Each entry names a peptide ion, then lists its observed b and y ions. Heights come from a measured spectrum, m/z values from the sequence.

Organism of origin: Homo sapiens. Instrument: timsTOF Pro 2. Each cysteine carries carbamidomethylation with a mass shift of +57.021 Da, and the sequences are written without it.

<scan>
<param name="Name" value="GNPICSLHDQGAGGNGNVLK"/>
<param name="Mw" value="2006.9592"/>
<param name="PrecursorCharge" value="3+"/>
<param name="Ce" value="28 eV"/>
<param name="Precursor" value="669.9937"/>
<mass_to_charge>542.239 733.871 758.416 813.886 829.453 870.428 886.474 918.955</mass_to_charge>
<y>97.02 80.76 60.01 100.00 38.53 65.92 54.83 55.57</y>
<ion>"b5" "y15++" "y8" "y16++" "y9" "y17++" "y10" "y18++"</ion>
</scan>

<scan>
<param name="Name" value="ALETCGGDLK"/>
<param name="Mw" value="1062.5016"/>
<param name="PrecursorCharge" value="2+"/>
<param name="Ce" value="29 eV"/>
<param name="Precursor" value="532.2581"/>
<mass_to_charge>260.197 314.171 489.267 649.297 689.292 750.345 804.319 879.388</mass_to_charge>
<y>54.10 51.76 42.94 60.01 100.00 59.42 88.82 78.22</y>
<ion>"y2" "b3" "y5" "y6" "b7" "y7" "b8" "y8"</ion>
</scan>

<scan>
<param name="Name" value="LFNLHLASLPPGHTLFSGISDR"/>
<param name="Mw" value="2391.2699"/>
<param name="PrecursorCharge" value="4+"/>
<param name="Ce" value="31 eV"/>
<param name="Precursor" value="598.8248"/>
<mass_to_charge>375.203 377.178 448.753 490.262 547.283 625.346 634.315 643.828 692.354 738.430 781.384 809.467 827.931 894.468 896.499 995.516 1009.583 1203.688 1286.649</mass_to_charge>
<y>14.77 69.78 100.00 55.03 67.77 44.29 75.15 74.51 64.45 38.26 57.03 29.54 61.08 85.25 36.91 45.63 40.26 6.04 44.97</y>
<ion>"b3" "y3" "b8++" "y4" "y5" "b5" "y6" "y12++" "y13++" "b6" "y7" "b7" "y16++" "y8" "b8" "y9" "b9" "b11" "y12"</ion>
</scan>

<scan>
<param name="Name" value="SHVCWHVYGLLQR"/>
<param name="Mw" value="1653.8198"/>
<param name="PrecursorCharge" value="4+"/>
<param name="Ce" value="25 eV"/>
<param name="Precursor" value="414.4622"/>
<mass_to_charge>225.098 303.178 404.171 416.262 529.346 563.748 807.336</mass_to_charge>
<y>56.20 44.43 100.00 79.10 46.41 69.92 62.11</y>
<ion>"b2" "y2" "b6++" "y3" "y4" "b9++" "b6"</ion>
</scan>

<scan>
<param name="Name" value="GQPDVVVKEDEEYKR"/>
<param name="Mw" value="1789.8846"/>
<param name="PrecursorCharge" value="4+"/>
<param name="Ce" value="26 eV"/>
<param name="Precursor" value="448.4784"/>
<mass_to_charge>466.277 595.320 598.301 598.793 647.836 724.362 754.883 839.389 968.432 1195.595</mass_to_charge>
<y>61.77 48.54 100.00 92.63 54.39 70.61 55.13 57.37 74.27 50.73</y>
<ion>"y3" "y4" "y9++" "b11++" "y10++" "y5" "y12++" "y6" "y7" "y9"</ion>
</scan>

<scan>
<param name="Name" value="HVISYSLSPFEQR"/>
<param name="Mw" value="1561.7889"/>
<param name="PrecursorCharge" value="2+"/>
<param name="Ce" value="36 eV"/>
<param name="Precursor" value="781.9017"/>
<mass_to_charge>237.135 303.178 350.219 432.220 600.314 676.341 687.346 763.373 800.430 876.457 963.489 1126.553 1213.585 1326.669</mass_to_charge>
<y>52.78 35.99 47.66 39.72 35.99 100.00 27.10 54.20 23.83 29.44 42.53 26.64 22.90 33.64</y>
<ion>"b2" "y2" "b3" "y3" "b5" "y5" "b6" "y6" "b7" "y7" "y8" "y9" "y10" "y11"</ion>
</scan>

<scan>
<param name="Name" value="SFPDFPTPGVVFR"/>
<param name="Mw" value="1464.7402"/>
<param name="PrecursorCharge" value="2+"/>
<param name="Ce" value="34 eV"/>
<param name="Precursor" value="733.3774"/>
<mass_to_charge>332.160 520.324 594.256 674.398 775.446 872.499 1019.567 1134.594 1231.647</mass_to_charge>
<y>62.11 77.88 100.00 68.41 52.64 72.61 81.05 68.41 97.90</y>
<ion>"b3" "y4" "b5" "y6" "y7" "y8" "y9" "y10" "y11"</ion>
</scan>

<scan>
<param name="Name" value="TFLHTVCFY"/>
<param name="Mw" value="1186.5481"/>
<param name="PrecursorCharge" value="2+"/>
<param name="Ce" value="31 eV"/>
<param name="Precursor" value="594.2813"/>
<mass_to_charge>329.150 600.314 699.382 859.413 939.439 1006.482</mass_to_charge>
<y>100.00 91.26 97.51 50.00 88.77 72.51</y>
<ion>"y2" "b5" "b6" "b7" "y7" "b8"</ion>
</scan>